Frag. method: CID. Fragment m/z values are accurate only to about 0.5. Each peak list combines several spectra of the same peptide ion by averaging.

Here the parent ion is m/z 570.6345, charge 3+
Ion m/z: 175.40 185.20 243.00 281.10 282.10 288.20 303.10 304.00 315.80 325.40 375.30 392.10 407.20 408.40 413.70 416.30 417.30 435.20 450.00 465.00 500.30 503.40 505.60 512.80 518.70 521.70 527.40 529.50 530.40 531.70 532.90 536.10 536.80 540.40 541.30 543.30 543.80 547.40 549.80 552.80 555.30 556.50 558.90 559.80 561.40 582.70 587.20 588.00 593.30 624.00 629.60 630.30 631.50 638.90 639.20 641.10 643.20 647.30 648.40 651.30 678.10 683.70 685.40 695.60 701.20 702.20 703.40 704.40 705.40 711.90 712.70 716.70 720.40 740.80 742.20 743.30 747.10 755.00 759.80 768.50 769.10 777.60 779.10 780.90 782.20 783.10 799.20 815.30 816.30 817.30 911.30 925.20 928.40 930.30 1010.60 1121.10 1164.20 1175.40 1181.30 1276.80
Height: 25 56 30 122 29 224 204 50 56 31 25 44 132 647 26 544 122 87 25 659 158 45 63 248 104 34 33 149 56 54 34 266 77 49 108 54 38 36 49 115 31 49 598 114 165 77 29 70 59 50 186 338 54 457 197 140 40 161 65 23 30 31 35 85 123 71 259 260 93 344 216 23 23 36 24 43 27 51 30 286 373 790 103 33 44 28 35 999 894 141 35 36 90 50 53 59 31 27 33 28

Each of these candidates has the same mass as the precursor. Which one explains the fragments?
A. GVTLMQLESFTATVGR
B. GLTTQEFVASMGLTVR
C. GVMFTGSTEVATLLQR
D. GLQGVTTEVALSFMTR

It's C: GVMFTGSTEVATLLQR. b and y ions that find a matching peak: 7 for A, 6 for B, 18 for C and 7 for D.

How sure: 0.99
Assigned peaks: 303.10: y2; 416.30: y3; 529.50: y4; 630.30: y5; 701.20: y6; 465.00: y8 2+; 588.00: y11 2+; 711.90: y13 2+; 777.60: y14 2+; 288.20: b3; 435.20: b4; 536.10: b5; 593.30: b6; 704.40: b14 2+; 695.60: b14-H2O 2+; 407.20: a4; 768.50: b15 2+ or y14-H2O 2+; 417.30: y3 isotope; 530.40: y4 isotope; 702.20: y6 isotope